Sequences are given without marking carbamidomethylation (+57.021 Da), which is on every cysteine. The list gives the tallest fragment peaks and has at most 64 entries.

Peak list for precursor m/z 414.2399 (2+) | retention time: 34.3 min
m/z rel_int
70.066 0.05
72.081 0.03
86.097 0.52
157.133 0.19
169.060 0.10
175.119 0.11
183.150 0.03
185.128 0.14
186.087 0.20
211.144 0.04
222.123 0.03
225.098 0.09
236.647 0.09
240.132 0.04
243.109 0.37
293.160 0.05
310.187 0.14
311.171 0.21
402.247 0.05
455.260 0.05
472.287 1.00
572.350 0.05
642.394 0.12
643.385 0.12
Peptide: ANGIPLSR
Conf.: 98%
Calculated monoisotopic mass: 826.4661 Da | Error: -1.0 ppm | Intensity explained: 72% | Cleavages seen: 4 of 7 | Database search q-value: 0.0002 | Precursor neutral mass: 826.465 Da | Stretches of unproven order: A1-N2, P5-S7
Fragment matches: y1 = 175.119, y4 = 472.287, y4^2 = 236.647, y6 = 642.394, b2 = 186.087, b3 = 243.109, y4-17 = 455.260, b2-17 = 169.060, b3-18 = 225.098, int(IP-28) = 183.150, int(IP) = 211.144, imm. P = 70.066, imm. L/I = 86.097

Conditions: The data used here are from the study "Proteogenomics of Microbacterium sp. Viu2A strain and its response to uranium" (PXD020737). The sample is from Microbacterium sp. Proteins were subjected to digestion with trypsin. Data acquired on Q Exactive HF.